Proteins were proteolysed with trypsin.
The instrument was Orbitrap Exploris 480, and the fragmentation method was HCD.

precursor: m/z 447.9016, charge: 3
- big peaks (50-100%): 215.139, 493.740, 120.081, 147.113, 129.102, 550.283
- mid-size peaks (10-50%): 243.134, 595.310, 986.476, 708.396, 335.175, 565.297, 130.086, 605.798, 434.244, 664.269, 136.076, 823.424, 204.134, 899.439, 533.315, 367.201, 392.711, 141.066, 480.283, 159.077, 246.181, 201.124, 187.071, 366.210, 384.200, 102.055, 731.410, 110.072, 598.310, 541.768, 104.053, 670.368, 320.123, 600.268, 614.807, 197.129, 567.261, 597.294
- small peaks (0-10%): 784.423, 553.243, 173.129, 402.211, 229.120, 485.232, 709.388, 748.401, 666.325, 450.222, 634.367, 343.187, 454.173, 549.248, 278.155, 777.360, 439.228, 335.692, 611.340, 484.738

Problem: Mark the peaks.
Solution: a2 (215.139), y9²⁺ (493.740), y1 (147.113), y1-H2O (129.102), y10²⁺ (550.283), b2 (243.134), y9 (986.476), y3 (335.175), y1-NH3 (130.086), y11-H2O²⁺ (605.798), y4 (434.244), y8 (899.439), y5 (533.315), y7²⁺ (392.711), int(LS) (201.124), y7-NH3²⁺ (384.200), immonium E (102.055), immonium H (110.072), y10-NH3²⁺ (541.768), immonium M (104.053), y6 (670.368), y11²⁺ (614.807), y7 (784.423), int(LS-CO) (173.129), y9-NH3²⁺ (485.232), y8²⁺ (450.222), y2 (278.155), y6²⁺ (335.692), y9-H2O²⁺ (484.738)

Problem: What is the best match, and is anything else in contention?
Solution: {"LELSDNHVVGMK": "high"}

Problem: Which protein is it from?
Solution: Multifunctional fusion protein (fabZ, F0RCQ3, Cellulophaga lytica), residues 347 to 358.